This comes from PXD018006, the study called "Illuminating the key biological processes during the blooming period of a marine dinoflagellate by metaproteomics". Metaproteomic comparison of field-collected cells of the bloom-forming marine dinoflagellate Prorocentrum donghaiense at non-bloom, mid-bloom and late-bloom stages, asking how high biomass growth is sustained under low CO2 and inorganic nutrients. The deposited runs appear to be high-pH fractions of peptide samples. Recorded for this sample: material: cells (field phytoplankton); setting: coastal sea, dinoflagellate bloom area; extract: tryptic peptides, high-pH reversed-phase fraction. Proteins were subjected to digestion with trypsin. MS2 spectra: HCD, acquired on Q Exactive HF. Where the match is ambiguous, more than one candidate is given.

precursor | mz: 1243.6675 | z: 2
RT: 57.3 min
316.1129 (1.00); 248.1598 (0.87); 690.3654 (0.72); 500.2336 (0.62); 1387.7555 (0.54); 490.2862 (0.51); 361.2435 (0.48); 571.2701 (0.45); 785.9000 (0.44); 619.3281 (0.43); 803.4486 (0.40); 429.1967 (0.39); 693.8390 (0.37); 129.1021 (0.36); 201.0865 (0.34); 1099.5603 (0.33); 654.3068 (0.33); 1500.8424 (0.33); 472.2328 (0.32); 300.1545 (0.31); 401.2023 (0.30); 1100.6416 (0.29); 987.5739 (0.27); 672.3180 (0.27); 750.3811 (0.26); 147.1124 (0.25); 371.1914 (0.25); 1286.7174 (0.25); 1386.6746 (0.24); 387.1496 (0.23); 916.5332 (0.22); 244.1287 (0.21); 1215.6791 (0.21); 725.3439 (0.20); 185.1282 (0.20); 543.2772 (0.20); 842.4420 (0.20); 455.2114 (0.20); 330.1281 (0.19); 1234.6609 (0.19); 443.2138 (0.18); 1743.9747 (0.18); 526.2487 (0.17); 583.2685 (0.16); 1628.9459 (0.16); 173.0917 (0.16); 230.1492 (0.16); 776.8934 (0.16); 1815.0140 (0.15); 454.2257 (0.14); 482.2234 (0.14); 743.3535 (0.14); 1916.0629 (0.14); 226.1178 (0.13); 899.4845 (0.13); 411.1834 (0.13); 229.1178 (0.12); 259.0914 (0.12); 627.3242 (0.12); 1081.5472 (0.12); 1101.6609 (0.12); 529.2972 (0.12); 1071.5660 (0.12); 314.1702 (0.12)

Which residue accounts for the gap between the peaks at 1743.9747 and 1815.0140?
Measured gap 71.0393 versus residue mass 71.0371: a match to alanine (A).

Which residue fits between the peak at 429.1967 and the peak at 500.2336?
They sit 71.0369 apart, and that matches alanine (A) (residue mass 71.0371).

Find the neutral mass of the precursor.
The calculation (m/z − 1.00728) × 2 returns 2485.320 Da.

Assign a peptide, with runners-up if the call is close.
AEDLAATADKLTADIALLAEEITK
Chance of being right: 99%

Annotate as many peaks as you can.
147.1124 y(1)
248.1598 y(2)
361.2435 y(3)
490.2862 y(4)
619.3281 y(5)
690.3654 y(6)
803.4486 y(7)
916.5332 y(8)
987.5739 y(9)
1215.6791 y(11)
1286.7174 y(12)
1387.7555 y(13)
1500.8424 y(14)
1628.9459 y(15)
1743.9747 y(16)
1815.0140 y(17)
1916.0629 y(18)
201.0865 b(2)
316.1129 b(3)
429.1967 b(4)
500.2336 b(5)
571.2701 b(6)
672.3180 b(7)
743.3535 b(8)
1099.5603 b(11)
1386.6746 b(14)
693.8390 b(14)++
750.3811 b(15)++
785.9000 b(16)++
842.4420 b(17)++
129.1021 y(1)-H2O
230.1492 y(2)-H2O
411.1834 b(4)-H2O
482.2234 b(5)-H2O
654.3068 b(7)-H2O
725.3439 b(8)-H2O
1081.5472 b(11)-H2O
627.3242 b(13)-H2O++
776.8934 b(16)-H2O++
173.0917 a(2)
401.2023 a(4)
543.2772 a(6)
1071.5660 a(11)
1234.6609 p-H2O++
185.1282 internal-LA
229.1178 internal-DL
244.1287 internal-DK
259.0914 internal-EE
300.1545 internal-DLA
314.1702 internal-LAE
330.1281 internal-AEE
371.1914 internal-DLAA
443.2138 internal-LAEE

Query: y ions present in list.
y1, y2, y3, y4, y5, y6, y7, y8, y9, y11, y12, y13, y14, y15, y16, y17 and y18.

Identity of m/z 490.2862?
m/z 490.2862 corresponds to y(4), i.e. the last 4 residues (EITK), charge 1+.

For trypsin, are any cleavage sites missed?
Total missed: 1 (after K10).